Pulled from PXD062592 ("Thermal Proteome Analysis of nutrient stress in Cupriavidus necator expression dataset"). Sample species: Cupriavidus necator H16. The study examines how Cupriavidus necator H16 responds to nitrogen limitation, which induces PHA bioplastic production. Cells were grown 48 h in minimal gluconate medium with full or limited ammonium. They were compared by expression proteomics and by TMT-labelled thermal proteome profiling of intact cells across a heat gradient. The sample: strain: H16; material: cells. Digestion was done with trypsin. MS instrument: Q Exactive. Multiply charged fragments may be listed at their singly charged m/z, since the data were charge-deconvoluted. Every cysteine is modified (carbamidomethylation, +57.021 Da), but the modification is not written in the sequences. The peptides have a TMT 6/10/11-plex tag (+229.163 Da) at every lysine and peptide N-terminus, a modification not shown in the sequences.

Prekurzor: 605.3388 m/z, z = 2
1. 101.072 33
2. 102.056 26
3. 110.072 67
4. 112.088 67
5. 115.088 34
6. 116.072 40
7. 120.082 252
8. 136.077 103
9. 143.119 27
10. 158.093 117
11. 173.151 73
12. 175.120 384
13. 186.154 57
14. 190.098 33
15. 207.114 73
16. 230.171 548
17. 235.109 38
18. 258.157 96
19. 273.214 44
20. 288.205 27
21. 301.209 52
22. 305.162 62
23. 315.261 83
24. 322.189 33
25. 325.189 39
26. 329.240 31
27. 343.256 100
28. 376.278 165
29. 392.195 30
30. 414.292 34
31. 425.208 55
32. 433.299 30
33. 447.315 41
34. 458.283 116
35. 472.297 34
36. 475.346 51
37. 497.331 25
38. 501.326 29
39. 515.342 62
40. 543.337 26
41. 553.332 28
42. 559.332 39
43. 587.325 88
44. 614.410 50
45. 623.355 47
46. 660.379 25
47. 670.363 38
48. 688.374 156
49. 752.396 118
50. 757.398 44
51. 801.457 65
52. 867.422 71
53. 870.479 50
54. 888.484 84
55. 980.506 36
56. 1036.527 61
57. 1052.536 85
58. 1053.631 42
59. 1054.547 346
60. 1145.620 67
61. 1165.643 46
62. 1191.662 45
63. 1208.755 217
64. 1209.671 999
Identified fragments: {"102.056": "immonium E", "112.088": "immonium R-NH3", "120.082": "immonium F", "158.093": "y1-NH3", "175.120": "y1", "230.171": "whole tag", "305.162": "y2-NH3", "315.261": "a1", "322.189": "y2", "343.256": "b1", "392.195": "y3-NH3", "425.208": "y7-H2O^2", "458.283": "b2", "559.332": "a3", "587.325": "b3", "623.355": "y5", "660.379": "a4", "670.363": "b4-H2O", "688.374": "b4", "752.396": "y6", "801.457": "b5", "867.422": "y7", "870.479": "b6-H2O", "888.484": "b6", "1209.671": "prec"}
Peptide matches:
#1 LDETISFR: very strong, 99%
Mass error: +2.2 ppm
Backbone bonds with an ion: 7 of 7
Protein match: Succinate dehydrogenase iron-sulfur subunit (sdhB, Q0K8G0)
Taxon: Cupriavidus necator
Neutral mass: 1208.663 Da